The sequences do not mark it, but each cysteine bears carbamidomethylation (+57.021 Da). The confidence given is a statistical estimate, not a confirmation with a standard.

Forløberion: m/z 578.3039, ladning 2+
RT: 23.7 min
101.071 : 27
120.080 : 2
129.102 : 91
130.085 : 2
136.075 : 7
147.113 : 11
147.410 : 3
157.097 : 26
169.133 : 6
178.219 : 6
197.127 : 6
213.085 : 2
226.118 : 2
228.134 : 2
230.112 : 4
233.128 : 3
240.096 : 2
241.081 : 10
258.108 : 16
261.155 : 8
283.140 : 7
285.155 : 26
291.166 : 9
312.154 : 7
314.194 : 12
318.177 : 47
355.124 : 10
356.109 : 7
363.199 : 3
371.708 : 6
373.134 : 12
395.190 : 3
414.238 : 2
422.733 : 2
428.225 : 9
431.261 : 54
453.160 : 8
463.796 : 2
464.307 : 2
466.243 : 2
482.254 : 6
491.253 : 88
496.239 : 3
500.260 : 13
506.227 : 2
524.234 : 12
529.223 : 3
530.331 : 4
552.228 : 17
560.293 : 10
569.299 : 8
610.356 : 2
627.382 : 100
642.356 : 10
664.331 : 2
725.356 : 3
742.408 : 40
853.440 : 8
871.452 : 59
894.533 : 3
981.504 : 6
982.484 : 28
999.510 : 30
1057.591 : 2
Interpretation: GVQEDPVLGNK
Estimated confidence: 0.99
Also possible: nothing close
Chemical formula: C49H82N14O18 | Theoretical neutral mass: 1154.5932 Da | Error: +0.1 ppm | Explained intensity: 83% | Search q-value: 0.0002
Fragment assignments:
ion	m/z
y1	147.113
y2	261.155
y3	318.177
y4	431.261
y5	530.331
y6	627.382
y6 2+	314.194
y7	742.408
y7 2+	371.708
y8	871.452
y9	999.510
y9 2+	500.260
b2	157.097
b3	285.155
b5	529.223
y1-NH3	130.085
y4-NH3	414.238
y6-NH3	610.356
y7-NH3 2+	363.199
y8-H2O	853.440
y9-H2O	981.504
y9-NH3	982.484
y9-H2O 2+	491.253
a2	129.102
p-H2O 2+	569.299
PV-CO internal	169.133
PV internal	197.127
DP internal	213.085
VQ internal	228.134
QE-CO internal	230.112
QE-H2O internal	240.096
QE internal	258.108
DPV internal	312.154
QED-H2O internal	355.124
QED internal	373.134
immonium Q	101.071

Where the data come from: Sample conditions: run type: standard; material: synthetic tryptic peptide pool. Data were collected with HCD fragmentation on Orbitrap Fusion ETD. No biological sample was used; the peptides were synthesised.